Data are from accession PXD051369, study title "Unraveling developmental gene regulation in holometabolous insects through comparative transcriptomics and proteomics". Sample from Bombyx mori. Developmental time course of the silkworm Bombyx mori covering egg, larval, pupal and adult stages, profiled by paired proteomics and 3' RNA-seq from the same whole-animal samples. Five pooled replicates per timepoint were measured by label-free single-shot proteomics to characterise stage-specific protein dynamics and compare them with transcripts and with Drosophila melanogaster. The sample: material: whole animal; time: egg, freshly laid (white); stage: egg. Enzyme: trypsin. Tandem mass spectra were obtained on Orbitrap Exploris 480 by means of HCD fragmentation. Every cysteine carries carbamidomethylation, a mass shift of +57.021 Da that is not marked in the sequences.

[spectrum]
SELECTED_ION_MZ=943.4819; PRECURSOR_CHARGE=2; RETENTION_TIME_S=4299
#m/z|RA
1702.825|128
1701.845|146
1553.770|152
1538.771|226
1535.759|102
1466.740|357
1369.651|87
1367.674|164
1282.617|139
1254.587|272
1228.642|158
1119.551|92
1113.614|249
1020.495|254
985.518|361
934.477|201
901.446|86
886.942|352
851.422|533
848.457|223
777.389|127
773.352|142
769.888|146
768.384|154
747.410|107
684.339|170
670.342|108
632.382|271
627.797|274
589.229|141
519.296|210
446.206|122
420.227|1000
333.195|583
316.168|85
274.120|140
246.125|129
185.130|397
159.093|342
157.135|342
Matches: {"IAYGD(-18.01)GVDKHTDLVSWK": "85%", "anything else": "15%"}
Calculated monoisotopic mass: 1884.9370 Da | Error: +6.5 ppm | Cleavages seen: 12 of 16 | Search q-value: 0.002 | Protein: Low molecular mass lipoprotein PBMHP-12 (P09335) | Residues: 137-153 | Taxon: Bombyx mori | Precursor neutral mass: 1884.949 Da | Residues the ladder does not order: G4-V7, W16-K17
Peaks accounted for:
y3: 420.227
y2: 333.195
y15²⁺: 851.422
b2: 185.130
y8: 985.518
b14: 1466.740
y16²⁺: 886.942
a2: 157.135
W immonium: 159.093
b12²⁺: 627.797
b12: 1254.587
y5: 632.382
b10-H2O: 1020.495
y9: 1113.614
y14: 1538.771
y7: 848.457
y4: 519.296
precursor-H2O²⁺: 934.477
b13²⁺: 684.339
b13: 1367.674
y10: 1228.642
b15-H2O²⁺: 768.384
b15: 1553.770
y15: 1701.845
y14²⁺: 769.888
b8: 773.352
int SW: 274.120
int SW-CO: 246.125
b15²⁺: 777.389
y6: 747.410
b15-H2O: 1535.759
b9: 901.446
y2-NH3: 316.168